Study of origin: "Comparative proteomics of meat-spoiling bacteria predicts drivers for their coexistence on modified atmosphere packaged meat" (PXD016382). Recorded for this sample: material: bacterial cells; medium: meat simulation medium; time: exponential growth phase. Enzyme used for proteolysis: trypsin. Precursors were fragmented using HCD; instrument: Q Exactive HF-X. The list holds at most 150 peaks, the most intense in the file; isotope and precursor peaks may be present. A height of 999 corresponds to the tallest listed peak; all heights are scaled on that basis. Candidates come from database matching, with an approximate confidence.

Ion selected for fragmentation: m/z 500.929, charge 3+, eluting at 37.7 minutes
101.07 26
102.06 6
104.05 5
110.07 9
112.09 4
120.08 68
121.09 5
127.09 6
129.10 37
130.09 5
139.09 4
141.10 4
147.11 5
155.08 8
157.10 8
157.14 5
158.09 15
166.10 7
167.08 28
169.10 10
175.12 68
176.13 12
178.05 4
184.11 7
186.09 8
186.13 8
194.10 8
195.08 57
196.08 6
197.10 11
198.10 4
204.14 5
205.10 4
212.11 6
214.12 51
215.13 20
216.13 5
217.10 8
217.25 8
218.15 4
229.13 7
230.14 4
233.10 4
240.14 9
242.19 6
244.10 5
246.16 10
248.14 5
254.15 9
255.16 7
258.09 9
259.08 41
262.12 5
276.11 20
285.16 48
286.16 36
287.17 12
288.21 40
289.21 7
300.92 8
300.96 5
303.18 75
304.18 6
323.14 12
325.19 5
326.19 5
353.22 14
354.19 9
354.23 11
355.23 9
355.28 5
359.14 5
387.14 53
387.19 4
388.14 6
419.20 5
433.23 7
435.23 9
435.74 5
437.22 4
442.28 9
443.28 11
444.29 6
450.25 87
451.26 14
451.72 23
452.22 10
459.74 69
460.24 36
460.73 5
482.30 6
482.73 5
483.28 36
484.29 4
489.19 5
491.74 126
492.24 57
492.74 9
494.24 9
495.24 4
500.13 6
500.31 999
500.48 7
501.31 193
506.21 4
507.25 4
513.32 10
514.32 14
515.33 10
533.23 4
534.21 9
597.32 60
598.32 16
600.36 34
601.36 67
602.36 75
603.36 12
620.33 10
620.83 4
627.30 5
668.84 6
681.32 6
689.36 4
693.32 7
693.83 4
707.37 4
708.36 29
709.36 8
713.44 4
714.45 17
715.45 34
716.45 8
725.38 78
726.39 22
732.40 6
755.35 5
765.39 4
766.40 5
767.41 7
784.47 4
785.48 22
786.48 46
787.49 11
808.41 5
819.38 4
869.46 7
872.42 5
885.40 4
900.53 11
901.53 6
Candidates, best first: none found
Precursor neutral mass: 1499.765 Da